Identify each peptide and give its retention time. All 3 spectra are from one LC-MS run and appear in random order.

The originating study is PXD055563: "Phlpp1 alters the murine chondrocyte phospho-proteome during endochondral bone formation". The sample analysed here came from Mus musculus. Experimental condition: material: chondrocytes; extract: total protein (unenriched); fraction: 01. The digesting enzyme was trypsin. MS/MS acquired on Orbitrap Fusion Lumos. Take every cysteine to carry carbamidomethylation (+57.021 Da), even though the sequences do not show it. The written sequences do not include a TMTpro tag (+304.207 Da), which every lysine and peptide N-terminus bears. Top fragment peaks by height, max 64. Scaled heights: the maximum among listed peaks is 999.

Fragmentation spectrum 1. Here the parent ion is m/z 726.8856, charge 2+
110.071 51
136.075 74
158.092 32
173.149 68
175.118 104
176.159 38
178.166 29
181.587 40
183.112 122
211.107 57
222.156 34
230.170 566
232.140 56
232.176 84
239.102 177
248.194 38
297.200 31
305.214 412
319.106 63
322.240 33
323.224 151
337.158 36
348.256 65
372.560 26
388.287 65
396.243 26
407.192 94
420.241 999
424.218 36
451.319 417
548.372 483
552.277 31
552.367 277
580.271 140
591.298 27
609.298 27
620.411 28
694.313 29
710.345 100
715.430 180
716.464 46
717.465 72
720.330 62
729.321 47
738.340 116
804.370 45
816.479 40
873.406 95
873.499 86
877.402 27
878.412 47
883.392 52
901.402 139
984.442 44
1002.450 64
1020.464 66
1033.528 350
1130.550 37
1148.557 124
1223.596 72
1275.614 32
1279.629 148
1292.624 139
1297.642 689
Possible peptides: {"N(deam)CGTYTK": 0.99}
Peaks accounted for:
110.071 51 ?
136.075 74 Y immonium
158.092 32 ?
173.149 68 ?
175.118 104 ?
176.159 38 ?
178.166 29 ?
181.587 40 ?
183.112 122 ?
211.107 57 ?
222.156 34 ?
230.170 566 ?
232.140 56 ?
232.176 84 ?
239.102 177 ?
248.194 38 ?
297.200 31 ?
305.214 412 intact tag
319.106 63 internal-CGT
322.240 33 ?
323.224 151 ?
337.158 36 ?
348.256 65 ?
372.560 26 ?
388.287 65 ?
396.243 26 ?
407.192 94 ?
420.241 999 b1
424.218 36 ?
451.319 417 y1
548.372 483 ?
552.277 31 a2
552.367 277 y2
580.271 140 b2
591.298 27 ?
609.298 27 a3
620.411 28 ?
694.313 29 ?
710.345 100 a4
715.430 180 y3
716.464 46 ?
717.465 72 ?
720.330 62 b4-H2O
729.321 47 ?
738.340 116 b4
804.370 45 ?
816.479 40 y4
873.406 95 a5
873.499 86 y5
877.402 27 ?
878.412 47 ?
883.392 52 b5-H2O
901.402 139 b5
984.442 44 b6-H2O
1002.450 64 b6
1020.464 66 ?
1033.528 350 y6
1130.550 37 ?
1148.557 124 ?
1223.596 72 ?
1275.614 32 ?
1279.629 148 ?
1292.624 139 ?
1297.642 689 ?
tR = 42.1 min

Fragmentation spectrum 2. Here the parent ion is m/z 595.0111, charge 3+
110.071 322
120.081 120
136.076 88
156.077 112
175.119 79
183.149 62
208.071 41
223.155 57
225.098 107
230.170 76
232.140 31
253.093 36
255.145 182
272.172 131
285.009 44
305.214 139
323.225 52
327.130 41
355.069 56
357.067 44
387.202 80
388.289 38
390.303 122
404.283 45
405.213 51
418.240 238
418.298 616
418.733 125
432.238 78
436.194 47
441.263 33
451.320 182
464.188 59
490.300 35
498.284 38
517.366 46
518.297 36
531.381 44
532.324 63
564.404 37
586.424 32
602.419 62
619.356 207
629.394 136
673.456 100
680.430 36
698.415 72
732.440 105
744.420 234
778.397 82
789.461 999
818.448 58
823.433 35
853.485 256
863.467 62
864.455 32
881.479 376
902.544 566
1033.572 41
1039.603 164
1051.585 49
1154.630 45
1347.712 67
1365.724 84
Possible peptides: {"LPNN(deam)HIGISFIPR": 0.99}
Peaks accounted for:
110.071 322 H immonium
120.081 120 F immonium
136.076 88 ?
156.077 112 ?
175.119 79 y1
183.149 62 ?
208.071 41 ?
223.155 57 ?
225.098 107 internal-N(deam)H-CO
230.170 76 ?
232.140 31 ?
253.093 36 internal-N(deam)H
255.145 182 y2-NH3
272.172 131 y2
285.009 44 ?
305.214 139 intact tag
323.225 52 ?
327.130 41 internal-PNN(deam)
355.069 56 ?
357.067 44 ?
387.202 80 ?
388.289 38 ?
390.303 122 a1
404.283 45 ?
405.213 51 internal-GISF
418.240 238 ?
418.298 616 b1
418.733 125 ?
432.238 78 b5-H2O++
436.194 47 ?
441.263 33 ?
451.320 182 ?
464.188 59 internal-PNN(deam)H
490.300 35 ?
498.284 38 ?
517.366 46 ?
518.297 36 ?
531.381 44 ?
532.324 63 y4
564.404 37 ?
586.424 32 ?
602.419 62 ?
619.356 207 y5
629.394 136 b3
673.456 100 ?
680.430 36 ?
698.415 72 ?
732.440 105 y6
744.420 234 b4
778.397 82 ?
789.461 999 y7
818.448 58 ?
823.433 35 ?
853.485 256 a5
863.467 62 b5-H2O
864.455 32 b5-NH3
881.479 376 b5
902.544 566 y8
1033.572 41 b7-H2O
1039.603 164 y9
1051.585 49 b7
1154.630 45 y10
1347.712 67 y12-H2O
1365.724 84 y12
tR = 96.2 min

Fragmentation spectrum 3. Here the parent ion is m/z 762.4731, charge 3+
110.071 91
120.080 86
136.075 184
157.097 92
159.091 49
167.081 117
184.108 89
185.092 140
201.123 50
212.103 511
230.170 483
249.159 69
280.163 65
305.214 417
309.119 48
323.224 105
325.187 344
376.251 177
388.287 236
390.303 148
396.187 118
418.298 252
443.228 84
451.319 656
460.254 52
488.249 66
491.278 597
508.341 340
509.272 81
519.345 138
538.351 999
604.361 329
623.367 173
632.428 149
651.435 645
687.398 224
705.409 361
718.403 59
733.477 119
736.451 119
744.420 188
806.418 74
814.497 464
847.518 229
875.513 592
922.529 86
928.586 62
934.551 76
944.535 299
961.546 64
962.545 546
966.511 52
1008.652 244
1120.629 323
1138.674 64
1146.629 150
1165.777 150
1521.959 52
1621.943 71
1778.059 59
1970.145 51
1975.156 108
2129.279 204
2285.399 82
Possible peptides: {"ITLTKPTWLDGK": 0.99}
Peaks accounted for:
110.071 91 ?
120.080 86 ?
136.075 184 ?
157.097 92 ?
159.091 49 W immonium
167.081 117 ?
184.108 89 ?
185.092 140 ?
201.123 50 ?
212.103 511 ?
230.170 483 ?
249.159 69 ?
280.163 65 ?
305.214 417 intact tag
309.119 48 ?
323.224 105 ?
325.187 344 ?
376.251 177 ?
388.287 236 ?
390.303 148 a1
396.187 118 ?
418.298 252 b1
443.228 84 ?
451.319 656 y1
460.254 52 ?
488.249 66 ?
491.278 597 ?
508.341 340 y2
509.272 81 ?
519.345 138 b2
538.351 999 ?
604.361 329 ?
623.367 173 y3
632.428 149 b3
651.435 645 ?
687.398 224 ?
705.409 361 ?
718.403 59 ?
733.477 119 b4
736.451 119 y4
744.420 188 ?
806.418 74 ?
814.497 464 ?
847.518 229 ?
875.513 592 y10-NH3++
922.529 86 y5
928.586 62 ?
934.551 76 y11++
944.535 299 ?
961.546 64 ?
962.545 546 ?
966.511 52 ?
1008.652 244 ?
1120.629 323 y7
1138.674 64 ?
1146.629 150 ?
1165.777 150 b5
1521.959 52 ?
1621.943 71 ?
1778.059 59 b10
1970.145 51 ?
1975.156 108 ?
2129.279 204 ?
2285.399 82 precursor
tR = 99.9 min